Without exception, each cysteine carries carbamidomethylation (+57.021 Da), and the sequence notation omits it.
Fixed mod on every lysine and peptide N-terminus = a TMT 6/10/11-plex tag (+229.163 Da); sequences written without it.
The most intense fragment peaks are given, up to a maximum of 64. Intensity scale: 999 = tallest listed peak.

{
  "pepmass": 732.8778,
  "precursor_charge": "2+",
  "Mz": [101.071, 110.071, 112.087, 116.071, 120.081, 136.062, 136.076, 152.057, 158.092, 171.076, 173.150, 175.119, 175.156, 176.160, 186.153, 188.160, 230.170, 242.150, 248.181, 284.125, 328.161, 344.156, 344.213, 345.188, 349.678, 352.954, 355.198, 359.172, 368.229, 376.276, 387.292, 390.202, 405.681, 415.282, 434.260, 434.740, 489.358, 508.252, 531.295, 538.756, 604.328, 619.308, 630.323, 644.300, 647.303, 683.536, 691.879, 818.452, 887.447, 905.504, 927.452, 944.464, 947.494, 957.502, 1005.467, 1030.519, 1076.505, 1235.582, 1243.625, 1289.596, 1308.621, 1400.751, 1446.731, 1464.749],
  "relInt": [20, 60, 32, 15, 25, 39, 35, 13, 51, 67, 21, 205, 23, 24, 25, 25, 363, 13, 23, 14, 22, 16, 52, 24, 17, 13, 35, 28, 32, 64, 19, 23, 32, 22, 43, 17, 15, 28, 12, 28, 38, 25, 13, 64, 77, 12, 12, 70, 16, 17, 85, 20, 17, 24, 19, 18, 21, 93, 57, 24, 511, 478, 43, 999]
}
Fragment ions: imm Q at 101.07 | imm R-NH3 at 112.09 | imm F at 120.08 | y(1)-NH3 at 158.09 | y(1) at 175.12 | cleaved tag at 230.17 | b(1) at 390.20 | a(3) at 619.31 | b(3) at 647.30 | y(7) at 818.45 | y(8) at 947.49 | b(6) at 1005.47 | b(7) at 1076.51 | p at 1464.75
Candidates: {"CQEPFNALTR": 0.90}
Modified residues: only the fixed ones; Monoisotopic mass: 1463.7394 Da; Error: +1.1 ppm; Bonds covered: 6 of 9; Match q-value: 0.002; Source protein: FYVE, RhoGEF and PH domain-containing protein 2 (FGD2, Q7Z6J4); Residues: 467-476; Taxon: Homo sapiens; Measured neutral mass: 1463.741 Da; Order taken from the database: P4-N6, L8-T9

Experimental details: Organism(s): Homo sapiens. Sample conditions: material: esophageal biopsy; multiplexed: Barrett's esophagus, paired adjacent normal and non-Barrett's control biopsies. Protein digestion was performed with trypsin. Instrument: Q Exactive HF-X. Processing: isotope clusters collapsed and converted to charge 1; other peaks left as measured.